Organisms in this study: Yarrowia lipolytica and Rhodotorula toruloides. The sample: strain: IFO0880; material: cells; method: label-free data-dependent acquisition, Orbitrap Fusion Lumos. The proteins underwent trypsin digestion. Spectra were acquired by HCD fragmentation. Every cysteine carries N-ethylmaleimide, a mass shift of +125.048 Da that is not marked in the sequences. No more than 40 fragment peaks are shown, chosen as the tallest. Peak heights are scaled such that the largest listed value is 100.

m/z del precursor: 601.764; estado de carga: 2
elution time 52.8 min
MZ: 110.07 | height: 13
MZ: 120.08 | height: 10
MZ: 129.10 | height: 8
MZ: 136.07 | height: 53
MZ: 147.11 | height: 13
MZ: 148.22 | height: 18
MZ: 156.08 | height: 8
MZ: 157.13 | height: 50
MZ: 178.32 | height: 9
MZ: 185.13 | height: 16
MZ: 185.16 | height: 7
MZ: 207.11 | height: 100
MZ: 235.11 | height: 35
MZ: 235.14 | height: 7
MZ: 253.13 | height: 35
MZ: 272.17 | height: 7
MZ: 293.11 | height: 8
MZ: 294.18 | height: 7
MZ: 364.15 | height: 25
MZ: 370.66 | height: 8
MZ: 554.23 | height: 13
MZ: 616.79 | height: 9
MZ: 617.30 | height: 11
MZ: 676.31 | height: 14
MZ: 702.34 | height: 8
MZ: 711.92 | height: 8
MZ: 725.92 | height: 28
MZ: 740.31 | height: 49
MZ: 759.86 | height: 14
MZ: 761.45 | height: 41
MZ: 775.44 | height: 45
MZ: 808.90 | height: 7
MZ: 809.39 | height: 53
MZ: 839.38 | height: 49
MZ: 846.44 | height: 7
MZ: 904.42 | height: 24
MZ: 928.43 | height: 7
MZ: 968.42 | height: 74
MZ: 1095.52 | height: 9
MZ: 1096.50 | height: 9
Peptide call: AYEVWM(ox)EMK
Assignment confidence: uncertain
Alternative assignments: AYEVWMEM(ox)K - outside chance
Too few site-determining ions to place the modification firmly.
Neutral mass: 1201.513 Da
Explained peaks (first sequence): 129.10 y1-H2O, 136.07 immonium Y, 147.11 y1, 207.11 a2, 235.11 b2, 293.11 int YE, 364.15 b3, 370.66 y5 2+, 554.23 y4, 676.31 y5-CH4SO, 740.31 y5, 839.38 y6, 904.42 y7-CH4SO, 968.42 y7